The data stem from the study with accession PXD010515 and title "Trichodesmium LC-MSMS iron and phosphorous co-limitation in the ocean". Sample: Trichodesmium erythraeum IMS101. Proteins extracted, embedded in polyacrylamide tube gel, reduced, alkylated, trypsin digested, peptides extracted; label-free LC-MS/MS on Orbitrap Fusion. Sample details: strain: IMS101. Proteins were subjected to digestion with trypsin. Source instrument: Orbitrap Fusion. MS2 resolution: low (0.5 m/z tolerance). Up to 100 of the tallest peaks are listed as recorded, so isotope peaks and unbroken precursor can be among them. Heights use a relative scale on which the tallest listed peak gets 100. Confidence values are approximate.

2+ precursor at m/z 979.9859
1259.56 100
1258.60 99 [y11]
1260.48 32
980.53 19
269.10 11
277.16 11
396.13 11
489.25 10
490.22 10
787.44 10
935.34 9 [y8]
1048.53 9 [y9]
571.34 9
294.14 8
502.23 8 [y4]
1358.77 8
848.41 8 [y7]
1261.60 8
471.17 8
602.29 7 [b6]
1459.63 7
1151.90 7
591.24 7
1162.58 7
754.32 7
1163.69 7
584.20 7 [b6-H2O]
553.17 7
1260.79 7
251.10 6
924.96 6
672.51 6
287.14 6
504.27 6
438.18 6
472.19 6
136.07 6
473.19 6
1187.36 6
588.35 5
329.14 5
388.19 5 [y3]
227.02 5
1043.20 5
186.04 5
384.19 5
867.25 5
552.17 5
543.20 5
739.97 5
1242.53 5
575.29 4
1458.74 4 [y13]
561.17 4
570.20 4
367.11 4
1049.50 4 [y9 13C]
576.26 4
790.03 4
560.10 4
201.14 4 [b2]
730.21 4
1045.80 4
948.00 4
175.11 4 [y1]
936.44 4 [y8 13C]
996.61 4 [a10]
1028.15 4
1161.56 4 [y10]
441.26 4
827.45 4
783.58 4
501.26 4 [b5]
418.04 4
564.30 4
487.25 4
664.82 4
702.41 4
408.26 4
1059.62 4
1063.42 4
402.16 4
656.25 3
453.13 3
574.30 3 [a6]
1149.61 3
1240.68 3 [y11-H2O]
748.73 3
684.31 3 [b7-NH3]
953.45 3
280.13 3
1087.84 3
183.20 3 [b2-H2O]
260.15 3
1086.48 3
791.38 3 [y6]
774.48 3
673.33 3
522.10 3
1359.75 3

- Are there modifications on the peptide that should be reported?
  Yes, specifically carbamidomethylation on C13.

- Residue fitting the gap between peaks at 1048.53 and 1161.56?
  The gap amounts to 113.03; the matching residue is leucine or isoleucine (L/I) at residue mass 113.08.

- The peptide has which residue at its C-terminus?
  Arginine, written R.

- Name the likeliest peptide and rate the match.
  ISDGQTVPILSGC(cam)ENVNR
Posterior probability: 99%

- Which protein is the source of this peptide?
  AhpC/TSA antioxidant enzyme (Tery_4161, Q10X57), residues 15 to 32.

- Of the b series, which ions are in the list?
  b2, b5 and b6.

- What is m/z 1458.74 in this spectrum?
  The ion observed at m/z 1458.74 is y13. It represents the last 13 residues (TVPILSGCENVNR), charge 1+.